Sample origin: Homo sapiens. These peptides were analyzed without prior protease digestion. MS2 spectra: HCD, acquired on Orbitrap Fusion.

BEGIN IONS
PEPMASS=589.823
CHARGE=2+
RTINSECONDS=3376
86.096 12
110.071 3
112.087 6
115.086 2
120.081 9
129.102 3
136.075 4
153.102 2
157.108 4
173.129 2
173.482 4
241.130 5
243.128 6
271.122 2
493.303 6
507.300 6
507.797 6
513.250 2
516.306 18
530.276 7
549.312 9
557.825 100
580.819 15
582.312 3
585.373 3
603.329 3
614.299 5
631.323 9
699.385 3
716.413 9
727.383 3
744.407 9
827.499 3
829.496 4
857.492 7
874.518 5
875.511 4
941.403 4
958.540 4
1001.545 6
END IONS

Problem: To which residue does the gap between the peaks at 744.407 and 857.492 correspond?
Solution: It works out to 113.085, which fits leucine or isoleucine (L/I) (residue mass 113.084).

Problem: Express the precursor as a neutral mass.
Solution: 1177.631 Da, obtained as 2 × (m/z − 1.00728).

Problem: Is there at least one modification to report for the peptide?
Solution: Yep: oxidation on M9.

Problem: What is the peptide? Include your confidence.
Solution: RMLETILRM[+15.9949] (confidence 0.99)

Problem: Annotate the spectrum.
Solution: 86.096 = Imm-L/I; 112.087 = Imm-R-NH3; 271.122 = b2-NH3; 507.300 = b8(2+); 513.250 = b4-NH3; 530.276 = b4; 557.825 = precursor-CH4SO(2+); 580.819 = precursor-H2O(2+); 585.373 = y5-CH4SO; 603.329 = a5; 614.299 = b5-NH3; 631.323 = b5; 716.413 = a6; 727.383 = b6-NH3; 744.407 = b6; 827.499 = y7-CH4SO; 829.496 = a7; 857.492 = b7; 958.540 = y8-CH4SO